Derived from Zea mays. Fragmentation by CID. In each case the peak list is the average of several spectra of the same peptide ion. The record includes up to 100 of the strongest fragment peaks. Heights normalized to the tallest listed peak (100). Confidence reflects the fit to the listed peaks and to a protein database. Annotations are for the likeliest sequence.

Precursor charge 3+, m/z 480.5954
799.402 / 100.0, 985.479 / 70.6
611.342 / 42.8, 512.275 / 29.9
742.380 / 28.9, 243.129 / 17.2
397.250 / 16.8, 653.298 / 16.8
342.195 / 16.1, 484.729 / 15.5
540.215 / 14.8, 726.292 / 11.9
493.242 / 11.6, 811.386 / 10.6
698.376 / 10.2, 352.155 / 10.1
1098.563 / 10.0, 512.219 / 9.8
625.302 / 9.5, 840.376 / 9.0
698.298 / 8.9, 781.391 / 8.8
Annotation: y3 +HLK 397.250, y4 +D 512.275, y5 +V 611.342, y6 +M 742.380, y7 +G 799.402, y8 +W 985.479, y8^2 493.242, y9 +I 1098.563, b2 +LE 243.129, b3 +V 342.195, b6 +IWG 698.376, y7-H2O 781.391, y8-NH3^2 484.729, int(VDH) 352.155
Rank 1: LEVIWGMVDHLK
Probability: 0.99
Chemical formula: C67H106N16O17S
Intensity explained: 81%
Cleavages seen: 8 of 11